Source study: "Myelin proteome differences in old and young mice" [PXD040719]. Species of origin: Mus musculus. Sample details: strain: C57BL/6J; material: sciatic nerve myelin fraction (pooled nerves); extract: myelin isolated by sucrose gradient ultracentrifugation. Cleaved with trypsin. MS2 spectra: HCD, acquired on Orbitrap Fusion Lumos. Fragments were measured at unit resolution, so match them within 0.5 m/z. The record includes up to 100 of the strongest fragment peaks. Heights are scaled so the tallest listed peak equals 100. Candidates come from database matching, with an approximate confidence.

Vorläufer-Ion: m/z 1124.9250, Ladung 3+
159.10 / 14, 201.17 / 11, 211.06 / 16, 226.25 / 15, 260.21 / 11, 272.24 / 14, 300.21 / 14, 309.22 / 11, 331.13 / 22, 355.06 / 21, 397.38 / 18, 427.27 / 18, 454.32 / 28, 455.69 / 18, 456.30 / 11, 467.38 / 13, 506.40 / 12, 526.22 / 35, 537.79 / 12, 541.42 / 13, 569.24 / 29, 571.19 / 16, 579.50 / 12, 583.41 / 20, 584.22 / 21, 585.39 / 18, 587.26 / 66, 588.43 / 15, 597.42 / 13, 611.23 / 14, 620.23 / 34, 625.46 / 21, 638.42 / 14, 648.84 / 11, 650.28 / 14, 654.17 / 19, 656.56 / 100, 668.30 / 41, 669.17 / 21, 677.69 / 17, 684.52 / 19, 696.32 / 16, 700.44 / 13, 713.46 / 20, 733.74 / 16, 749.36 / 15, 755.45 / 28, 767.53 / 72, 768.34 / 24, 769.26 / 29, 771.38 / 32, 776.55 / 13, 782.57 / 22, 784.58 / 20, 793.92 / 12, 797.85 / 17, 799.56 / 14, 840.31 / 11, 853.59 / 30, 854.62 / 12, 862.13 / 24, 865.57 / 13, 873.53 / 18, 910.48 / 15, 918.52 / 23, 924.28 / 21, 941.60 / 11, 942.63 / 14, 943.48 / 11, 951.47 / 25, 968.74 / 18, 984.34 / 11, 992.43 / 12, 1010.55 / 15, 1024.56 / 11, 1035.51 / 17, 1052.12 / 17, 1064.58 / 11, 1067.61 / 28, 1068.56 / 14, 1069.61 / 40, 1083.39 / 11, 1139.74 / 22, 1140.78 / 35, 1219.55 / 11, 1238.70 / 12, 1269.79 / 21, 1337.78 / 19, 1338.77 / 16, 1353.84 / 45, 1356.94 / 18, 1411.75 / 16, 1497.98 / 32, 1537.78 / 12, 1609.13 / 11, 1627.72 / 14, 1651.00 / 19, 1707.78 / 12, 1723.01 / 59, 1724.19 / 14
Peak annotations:
- 260.21: y2
- 526.22: b5
- 541.42: y5-H2O
- 620.23: b13++
- 625.46: b6
- 638.42: y6-H2O
- 656.56: y6
- 696.32: b7
- 755.45: y7
- 767.53: b8
- 768.34: b8 isotope
- 862.13: y17++
- 918.52: y18++
- 941.60: y9
- 951.47: b10
- 1010.55: y20++
- 1064.58: b11-H2O
- 1069.61: y10
- 1139.74: b12
- 1140.78: y11
- 1238.70: b13
- 1269.79: y12
- 1353.84: b14
- 1497.98: y14
- 1537.78: b16
- 1651.00: b17
- 1723.01: y17
- 1724.19: y17 isotope
ID: VPTLDVAAPSMGVDLALPGAEVEAQGEVPEVALK (0.98)
Mods: none | Monoisotopic mass: 3371.7534 Da | Precursor error: -0.1 ppm | Matched intensity: 39% | Source protein: Periaxin (Prx, O55103) | Order not shown by the fragments: V1-D5, P9-S10, M11-G12, L15-A16, P18-A20, E21-V22, G26-E27, P29-A32, L33-K34